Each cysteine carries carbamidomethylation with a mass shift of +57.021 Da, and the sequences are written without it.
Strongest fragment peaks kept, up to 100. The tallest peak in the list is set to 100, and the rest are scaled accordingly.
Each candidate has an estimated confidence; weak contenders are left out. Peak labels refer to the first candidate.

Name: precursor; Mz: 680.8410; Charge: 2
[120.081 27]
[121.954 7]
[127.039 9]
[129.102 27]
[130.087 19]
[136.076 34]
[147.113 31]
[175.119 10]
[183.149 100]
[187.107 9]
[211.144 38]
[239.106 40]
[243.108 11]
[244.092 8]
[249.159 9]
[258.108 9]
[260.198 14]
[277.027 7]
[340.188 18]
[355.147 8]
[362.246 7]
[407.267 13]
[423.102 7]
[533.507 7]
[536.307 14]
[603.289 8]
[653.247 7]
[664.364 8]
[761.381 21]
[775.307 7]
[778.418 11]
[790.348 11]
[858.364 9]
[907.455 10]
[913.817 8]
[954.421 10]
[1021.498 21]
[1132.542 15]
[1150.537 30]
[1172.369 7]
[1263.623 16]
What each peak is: 147.113 (y1 +K), 260.198 (y2 +L), 407.267 (y3 +F), 536.307 (y4 +E), 664.364 (y5 +Q), 778.418 (y6 +N), 907.455 (y7 +E), 1021.498 (y8 +N), 1150.537 (y9 +E), 1263.623 (y10 +L), 211.144 (b2 +PL), 340.188 (b3 +E), 954.421 (b8), 129.102 (y1-H2O), 130.087 (y1-NH3), 761.381 (y6-NH3), 1132.542 (y9-H2O), 183.149 (a2), 243.108 (NQ internal), 244.092 (EN internal), 258.108 (QE internal), 120.081 (imm(F))
Candidate: PLENENQEFLK
Match confidence: firm
Modified residues: none; Chemical formula: C60H93N15O21; Precursor mass error: +0.3 ppm; Intensity explained: 69%; Bonds covered: 10 of 10; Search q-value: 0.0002; Stretches of unproven order: none

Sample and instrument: Taxonomy: Homo sapiens. Cell lysates (1 mg protein) enriched on multiplexed kinase inhibitor beads, eluted, reduced/alkylated, trypsin digested, C18 desalted; 120-min nanoLC gradient on 25 cm EASY-Spray C18, Orbitrap Exploris 480 DDA HCD. Experimental condition: strain: SMS-CTR; material: rhabdomyosarcoma cell line; genotype: HRAS Q61K mutant; extract: multiplexed kinase inhibitor bead enrichment. Protease: trypsin. The method of fragmentation was HCD.